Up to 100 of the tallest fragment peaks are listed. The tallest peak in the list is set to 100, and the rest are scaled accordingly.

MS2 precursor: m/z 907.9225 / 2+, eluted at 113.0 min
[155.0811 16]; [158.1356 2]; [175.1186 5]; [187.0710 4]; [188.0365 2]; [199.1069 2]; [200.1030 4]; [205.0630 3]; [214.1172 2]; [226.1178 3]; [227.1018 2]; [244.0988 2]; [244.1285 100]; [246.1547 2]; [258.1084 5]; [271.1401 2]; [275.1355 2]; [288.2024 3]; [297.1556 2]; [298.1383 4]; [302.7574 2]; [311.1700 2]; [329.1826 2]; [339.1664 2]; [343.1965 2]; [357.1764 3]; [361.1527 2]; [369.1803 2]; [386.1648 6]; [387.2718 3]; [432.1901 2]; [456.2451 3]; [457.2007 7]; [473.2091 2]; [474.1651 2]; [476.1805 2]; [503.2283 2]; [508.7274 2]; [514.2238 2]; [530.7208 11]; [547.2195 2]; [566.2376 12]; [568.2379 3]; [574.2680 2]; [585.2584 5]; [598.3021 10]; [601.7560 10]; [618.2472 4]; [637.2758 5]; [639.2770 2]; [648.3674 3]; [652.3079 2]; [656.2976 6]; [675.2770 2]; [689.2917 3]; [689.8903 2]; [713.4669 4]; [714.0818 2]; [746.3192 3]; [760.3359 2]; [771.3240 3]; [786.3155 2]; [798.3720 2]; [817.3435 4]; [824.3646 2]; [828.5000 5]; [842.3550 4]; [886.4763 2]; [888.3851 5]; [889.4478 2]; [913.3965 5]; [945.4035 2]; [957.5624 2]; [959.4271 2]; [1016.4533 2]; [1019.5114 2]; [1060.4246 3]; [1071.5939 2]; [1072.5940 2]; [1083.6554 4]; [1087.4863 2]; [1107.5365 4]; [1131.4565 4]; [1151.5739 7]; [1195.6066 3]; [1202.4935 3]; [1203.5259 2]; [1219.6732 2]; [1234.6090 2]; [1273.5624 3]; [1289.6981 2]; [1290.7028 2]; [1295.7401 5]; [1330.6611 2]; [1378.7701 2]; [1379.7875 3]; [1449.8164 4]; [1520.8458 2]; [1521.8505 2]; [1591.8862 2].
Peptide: DAAQAQADAAM[Oxidation]AAAAAGVPGA (prob. 99%)
Formula: C73H119N23O29S | Theoretical neutral mass: 1813.8265 Da | Intensity explained: 42% | From protein: Uncharacterized protein (CHLRE_12g501800v5, A8IJC4) | Taxon: Chlamydomonas reinhardtii | Observed mass: 1813.830 Da
Fragment annotation: 187.0710: b2 | 200.1030: internal AAG | 214.1172: internal AAA | 226.1178: y3-H2O | 244.1285: y3 | 258.1084: b3 | 271.1401: internal AAQ | 311.1700: internal GVPG | 343.1965: y4 | 361.1527: internal AAM[Oxidation]A | 386.1648: b4 | 457.2007: b5 | 568.2379: b6-NH3 | 585.2584: b6 | 639.2770: b7-NH3 | 656.2976: b7 | 771.3240: b8 | 842.3550: b9 | 913.3965: b10 | 1060.4246: b11 | 1131.4565: b12 | 1202.4935: b13 | 1273.5624: b14

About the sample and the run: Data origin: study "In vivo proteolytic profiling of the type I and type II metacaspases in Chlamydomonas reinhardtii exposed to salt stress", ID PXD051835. Species of origin: Chlamydomonas reinhardtii. Cell lysis, protein N-termini and lysines butyrylated with light (wild type) or heavy 13C4 (mutant) NHS-butyrate, 1:1 mixing, ArgC-like trypsin digestion, SCX N-terminal peptide enrichment, methionine oxidation; nanoLC C18, Q Exactive HF DDA top-8. Sample conditions: material: cells; extract: N-terminal peptides enriched by strong cation exchange; mix: wild type (light label) and metacaspase mutant (heavy label). The proteins had been digested by trypsin. Fragmentation by HCD; spectra measured on Q Exactive HF.